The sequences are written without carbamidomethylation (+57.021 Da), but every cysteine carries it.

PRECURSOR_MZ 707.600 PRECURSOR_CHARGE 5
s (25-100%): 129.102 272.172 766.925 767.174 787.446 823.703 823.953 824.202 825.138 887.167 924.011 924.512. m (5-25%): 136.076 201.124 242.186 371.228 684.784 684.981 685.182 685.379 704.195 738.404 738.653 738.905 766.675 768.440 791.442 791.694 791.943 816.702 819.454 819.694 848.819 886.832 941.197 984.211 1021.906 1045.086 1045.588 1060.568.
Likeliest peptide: LKEVLEYNAIGGKYNRGLTVVVAFRELVEPR as its M+1 isotope [80%] or LKEVLEYNAIGGKYN[+0.9840]RGLTVVVAFRELVEPR [5%]
Protein match: Farnesyl pyrophosphate synthase (FDPS, P14324); Taxon: Homo sapiens; Precursor neutral mass: 3532.964 Da (M+1 peak)
Marked peaks, taking the likeliest candidate:
* 272.172 = y2
* 1045.588 = y8
* 768.440 = y20+++
* 787.446 = y21+++
* 825.138 = y22+++
* 848.819 = y23+++
* 886.832 = y24+++
* 941.197 = y25+++
* 984.211 = y26+++
* 1021.906 = y27+++
* 684.784 = y30^5
* 242.186 = b2
* 371.228 = b3
* 1060.568 = b9
* 136.076 = immonium Y
* 684.981 = y30^5 isotope
* 685.182 = y30^5 2nd isotope
* 685.379 = y30^5 3rd isotope
* 887.167 = y24+++ isotope

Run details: Taxon: Homo sapiens. Digestion protease: trypsin. The method of fragmentation was HCD.